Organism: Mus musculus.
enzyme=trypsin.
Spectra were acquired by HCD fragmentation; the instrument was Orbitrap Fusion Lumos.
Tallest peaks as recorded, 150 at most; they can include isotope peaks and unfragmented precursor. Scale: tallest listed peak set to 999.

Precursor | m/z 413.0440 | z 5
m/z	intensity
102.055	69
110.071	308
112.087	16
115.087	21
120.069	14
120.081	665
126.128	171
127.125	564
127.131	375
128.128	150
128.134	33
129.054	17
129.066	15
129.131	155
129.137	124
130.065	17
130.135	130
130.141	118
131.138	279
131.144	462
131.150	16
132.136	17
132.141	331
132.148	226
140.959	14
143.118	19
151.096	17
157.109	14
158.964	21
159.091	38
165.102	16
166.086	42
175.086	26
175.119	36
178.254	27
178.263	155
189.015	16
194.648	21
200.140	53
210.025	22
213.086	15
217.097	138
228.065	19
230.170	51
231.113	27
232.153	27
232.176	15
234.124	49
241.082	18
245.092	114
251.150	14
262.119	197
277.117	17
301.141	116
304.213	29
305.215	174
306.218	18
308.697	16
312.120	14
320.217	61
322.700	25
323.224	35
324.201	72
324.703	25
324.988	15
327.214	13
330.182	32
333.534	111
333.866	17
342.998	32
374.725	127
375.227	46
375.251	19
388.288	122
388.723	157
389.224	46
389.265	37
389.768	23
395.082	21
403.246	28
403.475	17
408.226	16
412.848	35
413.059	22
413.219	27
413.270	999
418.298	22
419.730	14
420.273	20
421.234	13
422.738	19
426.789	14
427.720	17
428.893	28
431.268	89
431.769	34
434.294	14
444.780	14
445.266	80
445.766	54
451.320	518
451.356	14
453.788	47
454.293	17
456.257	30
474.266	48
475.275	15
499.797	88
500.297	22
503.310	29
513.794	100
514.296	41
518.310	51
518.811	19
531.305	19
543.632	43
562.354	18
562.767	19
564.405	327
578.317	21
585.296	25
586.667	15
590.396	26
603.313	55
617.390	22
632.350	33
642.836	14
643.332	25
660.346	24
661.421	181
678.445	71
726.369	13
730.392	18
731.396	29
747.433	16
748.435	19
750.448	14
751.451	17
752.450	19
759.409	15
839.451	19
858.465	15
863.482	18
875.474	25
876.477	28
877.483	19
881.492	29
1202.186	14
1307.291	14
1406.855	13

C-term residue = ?
Lysine, symbol K.

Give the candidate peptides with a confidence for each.
1. [+304.2071]-WRELHEEAVRK[+304.2071] (0.99)

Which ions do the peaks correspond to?
127.125 = tag reporter, 451.320 = y1, 131.144 = tag reporter, 127.131 = tag reporter, 132.141 = tag reporter, 110.071 = Imm-H, 131.138 = tag reporter, 132.148 = tag reporter, 305.215 = cleaved tag, 126.128 = tag reporter, 388.723 = b3^2+, 129.131 = tag reporter, 128.128 = tag reporter, 130.135 = tag reporter, 129.137 = tag reporter, 130.141 = tag reporter, 513.794 = b5^2+, 445.266 = b4^2+, 324.201 = b2^2+, 102.055 = Imm-E, 445.766 = b4^2+ M+1, 518.310 = y6^2+, 453.788 = y5^2+, 389.224 = b3^2+ M+1, 514.296 = b5^2+ M+1, 159.091 = Imm-W, 389.265 = y4^2+, 128.134 = tag reporter, 456.257 = int EAVR, 304.213 = y2^2+, 428.893 = b7^3+, 590.396 = y2-17, 324.703 = b2^2+ M+1, 389.768 = y4^2+ M+1, 578.317 = b6^2+, 518.811 = y6^2+ M+1, 306.218 = cleaved tag M+1, 454.293 = y5^2+ M+1, 132.136 = tag reporter, 112.087 = Imm-R-17, 131.150 = tag reporter, 759.409 = b3-17, 444.780 = y5-18^2+, 434.294 = y1-17, 642.836 = b7^2+, 327.214 = int AVR

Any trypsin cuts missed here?
After R2 and R10; 2 in total.